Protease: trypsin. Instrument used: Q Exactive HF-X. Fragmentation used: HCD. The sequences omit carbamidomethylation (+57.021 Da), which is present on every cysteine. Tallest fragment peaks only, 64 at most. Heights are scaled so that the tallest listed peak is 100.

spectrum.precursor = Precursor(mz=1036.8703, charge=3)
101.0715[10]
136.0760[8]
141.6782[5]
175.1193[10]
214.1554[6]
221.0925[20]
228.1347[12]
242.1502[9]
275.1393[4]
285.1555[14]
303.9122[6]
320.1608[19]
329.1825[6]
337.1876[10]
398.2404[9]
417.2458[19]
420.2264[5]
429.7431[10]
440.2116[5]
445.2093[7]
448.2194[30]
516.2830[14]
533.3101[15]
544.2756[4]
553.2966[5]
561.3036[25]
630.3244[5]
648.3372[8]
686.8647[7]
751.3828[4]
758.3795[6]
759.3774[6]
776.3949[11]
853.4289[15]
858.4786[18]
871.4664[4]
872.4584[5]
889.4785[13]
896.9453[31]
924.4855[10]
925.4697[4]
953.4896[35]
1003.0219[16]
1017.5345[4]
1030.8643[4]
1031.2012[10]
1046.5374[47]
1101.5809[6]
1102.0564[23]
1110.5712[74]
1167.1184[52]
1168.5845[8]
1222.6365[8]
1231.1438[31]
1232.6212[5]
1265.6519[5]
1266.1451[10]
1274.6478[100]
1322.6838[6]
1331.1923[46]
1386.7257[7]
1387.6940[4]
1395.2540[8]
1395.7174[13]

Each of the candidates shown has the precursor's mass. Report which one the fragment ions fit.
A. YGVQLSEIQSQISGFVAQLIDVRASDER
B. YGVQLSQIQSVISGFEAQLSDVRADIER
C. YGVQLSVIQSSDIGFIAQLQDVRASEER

Option B, YGVQLSQIQSVISGFEAQLSDVRADIER. Per candidate, the matched b and y ions number 10 for A, 24 for B and 10 for C.

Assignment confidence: almost certain, 98%
Peak labels: y1 +R at 175.1193; y3 +IE at 417.2458; y7 at 858.4786; y7++ at 429.7431; y12++ at 686.8647; y13++ +E at 751.3828; y15++ +GF at 853.4289; y16++ +S at 896.9453; y17++ +I at 953.4896; y18++ +V at 1003.0219; y19++ +S at 1046.5374; y20++ +Q at 1110.5712; y21++ +I at 1167.1184; y22++ +Q at 1231.1438; y23++ +S at 1274.6478; y24++ +L at 1331.1923; b2 +YG at 221.0925; b3 +V at 320.1608; b4 +Q at 448.2194; b5 +L at 561.3036; b6 +S at 648.3372; b7 +Q at 776.3949; b8 +I at 889.4785; b9 +Q at 1017.5345; y20-NH3++ at 1102.0564; y22-NH3++ at 1222.6365; y23-H2O++ at 1265.6519; y23-NH3++ at 1266.1451; y24-NH3++ at 1322.6838; b5-NH3 at 544.2756; b6-H2O at 630.3244; b7-H2O at 758.3795; b8-H2O at 871.4664; b8-NH3 at 872.4584; b13-NH3 at 1386.7257; a4 at 420.2264; a5 at 533.3101; precursor-H2O+++ at 1030.8643; precursor-NH3+++ at 1031.2012; internal-QL-CO at 214.1554; internal-VQ at 228.1347; internal-QL at 242.1502; internal-GVQ at 285.1555; internal-QLS at 329.1825; internal-GVQL at 398.2404; imm. Q at 101.0715; imm. Y at 136.0760